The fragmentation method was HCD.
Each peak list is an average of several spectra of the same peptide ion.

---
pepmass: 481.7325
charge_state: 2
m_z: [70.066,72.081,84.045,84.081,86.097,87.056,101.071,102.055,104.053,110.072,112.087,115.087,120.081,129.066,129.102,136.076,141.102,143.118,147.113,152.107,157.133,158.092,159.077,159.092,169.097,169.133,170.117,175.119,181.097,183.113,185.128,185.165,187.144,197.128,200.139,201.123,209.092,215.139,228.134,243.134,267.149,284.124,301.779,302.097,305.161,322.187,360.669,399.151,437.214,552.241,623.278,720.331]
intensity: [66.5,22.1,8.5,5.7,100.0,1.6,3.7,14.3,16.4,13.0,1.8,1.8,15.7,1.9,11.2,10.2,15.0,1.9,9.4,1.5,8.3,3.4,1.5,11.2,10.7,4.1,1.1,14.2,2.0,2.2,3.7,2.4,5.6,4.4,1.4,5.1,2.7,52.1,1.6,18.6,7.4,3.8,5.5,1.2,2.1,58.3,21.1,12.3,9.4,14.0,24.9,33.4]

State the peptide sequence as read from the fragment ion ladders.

Given a precursor m/z of 481.7325 and a charge of 2+, the neutral mass equals 961.450 Da.

y-ion ladder, read starting at the C-terminus, from H2O plus a proton (19.018):
y1 175.119: +156.101 = R
y2 322.187: +147.068 = F
y3 437.214: +115.027 = D
y4 552.241: +115.027 = D
y5 623.278: +71.037 = A
y6 720.331: +97.053 = P
From the final y ion to the full peptide (MH+): 242.13 = a gap (could be E + L/I, or K + N, in either order)

That gives [gap 242.13]PADDFR; these steps do not settle the rest.

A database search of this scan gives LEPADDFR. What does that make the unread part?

LE weighs 242.127, for the gap of 242.13.
Whole peptide: calculated 961.451 Da, measured 961.450.

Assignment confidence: firm
Fragment ions: imm P = 70.066 | imm E-H2O = 84.045 | imm L/I = 86.097 | imm E = 102.055 | imm R-NH3 = 112.087 | imm F = 120.081 | int(PA-CO) = 141.102 | y1-NH3 = 158.092 | int(PA) = 169.097 | y1 = 175.119 | a2 = 215.139 | b2 = 243.134 | int(PAD) = 284.124 | int(ADD) = 302.097 | y2-NH3 = 305.161 | y2 = 322.187 | y6²⁺ = 360.669 | int(PADD) = 399.151 | y3 = 437.214 | y4 = 552.241 | y5 = 623.278 | y6 = 720.331